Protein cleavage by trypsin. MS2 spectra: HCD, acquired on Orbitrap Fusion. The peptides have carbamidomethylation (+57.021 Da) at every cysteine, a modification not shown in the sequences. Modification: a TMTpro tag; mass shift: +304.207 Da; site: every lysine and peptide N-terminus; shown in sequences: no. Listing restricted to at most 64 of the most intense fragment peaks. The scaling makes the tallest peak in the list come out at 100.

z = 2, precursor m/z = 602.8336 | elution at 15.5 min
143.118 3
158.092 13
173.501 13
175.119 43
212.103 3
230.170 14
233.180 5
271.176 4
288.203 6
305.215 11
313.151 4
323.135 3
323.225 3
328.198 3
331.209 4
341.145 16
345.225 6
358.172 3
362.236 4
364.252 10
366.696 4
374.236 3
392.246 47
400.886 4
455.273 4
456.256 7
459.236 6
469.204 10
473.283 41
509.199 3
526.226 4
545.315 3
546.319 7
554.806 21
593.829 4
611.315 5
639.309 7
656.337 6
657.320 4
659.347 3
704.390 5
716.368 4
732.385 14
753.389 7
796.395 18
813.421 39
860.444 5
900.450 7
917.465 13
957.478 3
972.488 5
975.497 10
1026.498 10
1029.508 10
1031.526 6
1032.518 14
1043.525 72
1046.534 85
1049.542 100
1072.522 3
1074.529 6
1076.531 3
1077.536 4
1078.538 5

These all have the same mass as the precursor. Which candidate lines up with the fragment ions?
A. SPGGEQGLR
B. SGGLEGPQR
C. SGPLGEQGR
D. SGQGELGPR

Select A (SPGGEQGLR). Looking at matched b and y ions, we get 12 for A, 3 for B, 5 for C and 3 for D.

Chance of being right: 99%
Peak annotations:
175.119 → y1
288.203 → y2
345.225 → y3
473.283 → y4
659.347 → y6
716.368 → y7
813.421 → y8
392.246 → b1
546.319 → b3
732.385 → b5
860.444 → b6
917.465 → b7
158.092 → y1-NH3
271.176 → y2-NH3
328.198 → y3-NH3
455.273 → y4-H2O
456.256 → y4-NH3
796.395 → y8-NH3
364.252 → a1
704.390 → a5
593.829 → precursor-H2O^2
212.103 → internal PGG
341.145 → internal PGGE
469.204 → internal PGGEQ
526.226 → internal PGGEQG
305.215 → cleaved tag